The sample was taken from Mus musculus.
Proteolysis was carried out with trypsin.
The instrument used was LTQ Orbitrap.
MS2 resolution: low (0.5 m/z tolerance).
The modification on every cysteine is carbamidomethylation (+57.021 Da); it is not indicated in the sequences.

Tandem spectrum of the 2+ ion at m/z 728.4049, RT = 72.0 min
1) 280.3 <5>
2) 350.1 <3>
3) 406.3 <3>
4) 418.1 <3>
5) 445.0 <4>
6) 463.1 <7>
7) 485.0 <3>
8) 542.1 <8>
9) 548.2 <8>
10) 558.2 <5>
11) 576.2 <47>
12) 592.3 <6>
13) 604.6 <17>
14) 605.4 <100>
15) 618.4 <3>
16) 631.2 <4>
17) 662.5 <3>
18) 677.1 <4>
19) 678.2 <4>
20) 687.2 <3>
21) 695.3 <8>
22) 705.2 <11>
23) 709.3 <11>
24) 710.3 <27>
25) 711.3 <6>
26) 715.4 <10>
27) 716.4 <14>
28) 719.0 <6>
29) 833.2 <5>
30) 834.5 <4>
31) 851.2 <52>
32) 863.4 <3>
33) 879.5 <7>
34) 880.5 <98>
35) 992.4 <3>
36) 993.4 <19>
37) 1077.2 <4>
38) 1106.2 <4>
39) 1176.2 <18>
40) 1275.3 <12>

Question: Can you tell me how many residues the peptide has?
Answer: 12 residues long.

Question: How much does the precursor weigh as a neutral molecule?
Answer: 1454.795 Da, i.e. (m/z − 1.00728) × 2.

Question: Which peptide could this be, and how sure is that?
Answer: GYELLFQPEVVR[+6.0201]
ID confidence: 99%

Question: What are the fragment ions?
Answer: 280.3 [y2] | 605.4 [y5] | 880.5 [y7] | 993.4 [y8] | 618.4 [y10(2+)] | 350.1 [b3] | 463.1 [b4] | 576.2 [b5] | 851.2 [b7] | 1176.2 [b10] | 1275.3 [b11] | 715.4 [y6-H2O] | 716.4 [y6-NH3] | 863.4 [y7-NH3] | 445.0 [b4-H2O] | 558.2 [b5-H2O] | 705.2 [b6-H2O] | 833.2 [b7-H2O] | 548.2 [a5] | 695.3 [a6]